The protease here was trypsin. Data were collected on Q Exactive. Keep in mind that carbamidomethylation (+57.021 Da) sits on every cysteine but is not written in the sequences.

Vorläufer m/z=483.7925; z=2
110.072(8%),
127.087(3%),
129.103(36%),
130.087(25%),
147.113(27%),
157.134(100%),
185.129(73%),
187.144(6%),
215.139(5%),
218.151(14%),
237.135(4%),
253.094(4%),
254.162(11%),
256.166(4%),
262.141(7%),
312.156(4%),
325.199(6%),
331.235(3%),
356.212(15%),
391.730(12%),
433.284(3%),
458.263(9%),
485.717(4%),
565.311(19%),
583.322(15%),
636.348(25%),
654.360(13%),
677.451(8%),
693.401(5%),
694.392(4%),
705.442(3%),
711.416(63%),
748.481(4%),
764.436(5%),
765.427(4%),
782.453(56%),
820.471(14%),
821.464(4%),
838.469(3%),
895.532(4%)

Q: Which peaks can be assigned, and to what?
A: y1 +K (147.113), y2 +D (262.141), y4 +PV (458.263), y6 +PR (711.416), y6²⁺ (356.212), y7 +A (782.453), y7²⁺ (391.730), y8 +L (895.532), b2 +AL (185.129), b3 +A (256.166), b7 (705.442), b8 +D (820.471), y1-H2O (129.103), y1-NH3 (130.087), y6-H2O (693.401), y6-NH3 (694.392), y7-H2O (764.436), y7-NH3 (765.427), a2 (157.134), a7 (677.451), internal-PR (254.162), internal-PVD (312.156), internal-APR (325.199), internal-PRPVD (565.311)

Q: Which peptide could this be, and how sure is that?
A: ALAPRPVDK
Match confidence: 0.99

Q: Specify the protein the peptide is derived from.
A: 60S ribosomal protein L13 (un-25, Q7S709), residues 45 to 53.

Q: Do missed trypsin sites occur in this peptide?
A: None.